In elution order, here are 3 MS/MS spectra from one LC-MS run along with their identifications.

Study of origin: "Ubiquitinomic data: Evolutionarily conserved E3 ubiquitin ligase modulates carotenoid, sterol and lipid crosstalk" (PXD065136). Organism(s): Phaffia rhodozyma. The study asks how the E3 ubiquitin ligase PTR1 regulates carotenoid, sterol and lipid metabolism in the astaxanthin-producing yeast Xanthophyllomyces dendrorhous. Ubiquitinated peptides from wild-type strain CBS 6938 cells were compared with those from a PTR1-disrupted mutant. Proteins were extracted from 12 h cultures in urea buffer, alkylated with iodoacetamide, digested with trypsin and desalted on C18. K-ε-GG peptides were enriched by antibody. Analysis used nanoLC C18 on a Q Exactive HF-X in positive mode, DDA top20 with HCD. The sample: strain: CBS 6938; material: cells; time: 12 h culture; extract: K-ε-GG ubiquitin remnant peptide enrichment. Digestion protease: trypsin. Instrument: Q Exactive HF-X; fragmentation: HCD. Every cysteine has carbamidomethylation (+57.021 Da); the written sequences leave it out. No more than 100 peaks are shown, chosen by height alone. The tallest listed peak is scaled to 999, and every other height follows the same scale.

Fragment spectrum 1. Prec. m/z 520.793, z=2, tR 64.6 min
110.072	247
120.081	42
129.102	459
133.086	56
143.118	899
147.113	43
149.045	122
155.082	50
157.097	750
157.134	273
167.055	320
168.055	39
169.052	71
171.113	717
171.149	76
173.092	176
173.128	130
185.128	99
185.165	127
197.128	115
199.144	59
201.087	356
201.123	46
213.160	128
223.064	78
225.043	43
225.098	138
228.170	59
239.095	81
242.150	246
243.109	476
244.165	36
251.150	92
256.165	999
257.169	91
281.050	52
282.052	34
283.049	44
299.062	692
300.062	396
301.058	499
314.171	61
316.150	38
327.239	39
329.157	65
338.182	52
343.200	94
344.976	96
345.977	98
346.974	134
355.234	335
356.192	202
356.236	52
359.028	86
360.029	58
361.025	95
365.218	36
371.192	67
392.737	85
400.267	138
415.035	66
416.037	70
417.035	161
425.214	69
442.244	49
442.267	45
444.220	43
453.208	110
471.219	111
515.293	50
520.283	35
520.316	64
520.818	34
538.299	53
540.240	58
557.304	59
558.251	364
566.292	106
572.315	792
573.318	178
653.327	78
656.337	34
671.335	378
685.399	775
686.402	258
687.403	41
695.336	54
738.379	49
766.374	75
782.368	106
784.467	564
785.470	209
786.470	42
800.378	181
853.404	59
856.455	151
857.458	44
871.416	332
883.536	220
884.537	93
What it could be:
1. AITVQYAFK | highly likely
Chemical formula: C50H77N11O13
Intensity explained: 7%
Backbone bonds with an ion: 4 of 8
Neutral mass: 1039.571 Da
Order not shown by the fragments: A1-I2, T3-V4, Q5-Y6, A7-F8
Marked peaks:
m/z 120.081: F immonium
m/z 129.102: y(1)-H2O
m/z 147.113: y(1)
m/z 157.134: a(2)
m/z 185.128: b(2)
m/z 365.218: y(3)
m/z 656.337: y(5)
m/z 738.379: y(6)-NH3
m/z 856.455: y(7)
m/z 857.458: y(7) isotope

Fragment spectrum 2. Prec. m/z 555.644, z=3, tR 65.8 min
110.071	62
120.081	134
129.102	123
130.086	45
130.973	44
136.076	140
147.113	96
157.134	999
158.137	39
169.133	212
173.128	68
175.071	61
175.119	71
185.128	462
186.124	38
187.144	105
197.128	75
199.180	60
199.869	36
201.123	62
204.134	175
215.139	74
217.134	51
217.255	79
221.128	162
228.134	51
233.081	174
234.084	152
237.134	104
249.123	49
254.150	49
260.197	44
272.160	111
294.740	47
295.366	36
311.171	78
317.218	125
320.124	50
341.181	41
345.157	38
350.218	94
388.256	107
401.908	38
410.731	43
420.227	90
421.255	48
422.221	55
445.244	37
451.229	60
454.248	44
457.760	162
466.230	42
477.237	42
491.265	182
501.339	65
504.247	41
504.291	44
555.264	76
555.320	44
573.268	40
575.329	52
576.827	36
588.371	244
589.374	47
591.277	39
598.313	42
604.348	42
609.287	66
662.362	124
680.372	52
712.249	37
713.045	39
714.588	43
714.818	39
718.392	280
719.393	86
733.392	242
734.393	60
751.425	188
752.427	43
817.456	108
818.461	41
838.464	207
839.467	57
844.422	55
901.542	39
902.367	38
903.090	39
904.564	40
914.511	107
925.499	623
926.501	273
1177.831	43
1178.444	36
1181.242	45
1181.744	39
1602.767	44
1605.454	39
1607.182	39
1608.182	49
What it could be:
1. VHIATASAPVNIACIK | almost certain
Chemical formula: C73H125N21O21S
Intensity explained: 25%
Backbone bonds with an ion: 12 of 15
Neutral mass: 1663.910 Da
Order not shown by the fragments: V1-H2, T5-S7
Marked peaks:
m/z 110.071: H immonium
m/z 129.102: y(1)-H2O
m/z 130.086: y(1)-NH3
m/z 147.113: y(1)
m/z 237.134: b(2)
m/z 260.197: y(2)
m/z 311.171: int PVN
m/z 345.157: int IAC
m/z 350.218: b(3)
m/z 420.227: y(3)
m/z 421.255: b(4)
m/z 457.760: y(8)^2+
m/z 491.265: y(4)
m/z 504.291: b(5)-H2O
m/z 575.329: b(6)-H2O
m/z 604.348: y(5)
m/z 662.362: b(7)-H2O
m/z 680.372: b(7)
m/z 718.392: y(6)
m/z 719.393: y(6) isotope
m/z 733.392: b(8)-H2O
m/z 734.393: b(8)-H2O isotope
m/z 817.456: y(7)
m/z 818.461: y(7) isotope
m/z 914.511: y(8)
Another precursor seems to contribute: ALSSYSLALGK (2+), giving b(2) 185.128, y(2) 204.134, b(3) 272.160, y(3) 317.218, y(4) 388.256, y(5) 501.339, y(6) 588.371, b(6) 609.287, y(8) 838.464, y(9) 925.499

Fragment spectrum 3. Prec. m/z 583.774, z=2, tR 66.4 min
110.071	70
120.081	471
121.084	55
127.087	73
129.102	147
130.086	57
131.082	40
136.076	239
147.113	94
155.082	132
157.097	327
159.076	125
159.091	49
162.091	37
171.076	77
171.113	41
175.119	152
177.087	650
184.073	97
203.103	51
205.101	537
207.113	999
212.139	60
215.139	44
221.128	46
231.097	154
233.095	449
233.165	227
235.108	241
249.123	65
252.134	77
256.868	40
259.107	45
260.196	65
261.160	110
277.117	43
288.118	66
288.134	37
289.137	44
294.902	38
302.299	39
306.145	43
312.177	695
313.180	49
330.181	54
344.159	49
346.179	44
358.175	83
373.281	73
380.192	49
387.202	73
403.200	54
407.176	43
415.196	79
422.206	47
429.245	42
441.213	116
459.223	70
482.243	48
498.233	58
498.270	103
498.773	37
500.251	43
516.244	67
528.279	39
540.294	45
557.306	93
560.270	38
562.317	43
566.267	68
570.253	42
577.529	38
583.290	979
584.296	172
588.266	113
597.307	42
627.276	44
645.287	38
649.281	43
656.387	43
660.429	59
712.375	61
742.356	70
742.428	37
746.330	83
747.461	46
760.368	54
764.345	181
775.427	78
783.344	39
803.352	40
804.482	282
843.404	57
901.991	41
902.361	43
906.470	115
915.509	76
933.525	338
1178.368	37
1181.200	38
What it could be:
1. TMLGPPYTESA | almost certain
Chemical formula: C51H79N11O18S
Intensity explained: 27%
Backbone bonds with an ion: 7 of 10
Neutral mass: 1165.533 Da
Order not shown by the fragments: T1-M2, T8-E9, S10-A11
Marked peaks:
m/z 136.076: Y immonium
m/z 159.076: y(2)-H2O
m/z 177.087: y(2)
m/z 205.101: a(2)
m/z 233.095: b(2)
m/z 252.134: int GPP
m/z 288.118: y(3)-H2O
m/z 346.179: b(3)
m/z 358.175: int PPY
m/z 403.200: b(4)
m/z 407.176: y(4)
m/z 415.196: int GPPY
m/z 459.223: int PPYT
m/z 482.243: b(5)-H2O
m/z 500.251: b(5)
m/z 588.266: int PPYTE
m/z 597.307: b(6)
m/z 649.281: y(6)-H2O
m/z 742.356: b(7)-H2O
m/z 746.330: y(7)-H2O
m/z 760.368: b(7)
m/z 764.345: y(7)
m/z 803.352: y(8)-H2O
m/z 843.404: b(8)-H2O